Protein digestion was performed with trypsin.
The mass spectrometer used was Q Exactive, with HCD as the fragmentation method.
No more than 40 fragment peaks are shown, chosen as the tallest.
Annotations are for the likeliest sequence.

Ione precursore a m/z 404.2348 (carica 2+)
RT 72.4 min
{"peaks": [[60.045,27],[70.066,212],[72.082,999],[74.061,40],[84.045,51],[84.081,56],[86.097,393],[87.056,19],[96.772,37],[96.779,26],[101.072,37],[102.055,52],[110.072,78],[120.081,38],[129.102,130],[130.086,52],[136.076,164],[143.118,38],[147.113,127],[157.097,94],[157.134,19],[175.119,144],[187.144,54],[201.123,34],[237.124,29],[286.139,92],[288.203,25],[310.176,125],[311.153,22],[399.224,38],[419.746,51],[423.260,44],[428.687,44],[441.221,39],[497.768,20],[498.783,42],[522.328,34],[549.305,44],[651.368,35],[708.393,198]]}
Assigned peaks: [(72.082, "imm V"), (84.045, "imm E-H2O"), (84.081, "imm K-NH3"), (86.097, "imm L/I"), (102.055, "imm E"), (129.102, "a2"), (130.086, "y1-NH3"), (136.076, "imm Y"), (147.113, "y1"), (157.097, "b2"), (286.139, "b3"), (310.176, "y2"), (399.224, "int(GEVI)"), (423.260, "y3"), (522.328, "y4"), (651.368, "y5"), (708.393, "y6")]
Candidates:
1) VGEVIYK (prob. 99%)
Formula: C38H62N8O11; Calculated mass: 806.4538 Da; Precursor error: +1.5 ppm; Share of listed intensity explained: 71%; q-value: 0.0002; Neutral mass: 806.455 Da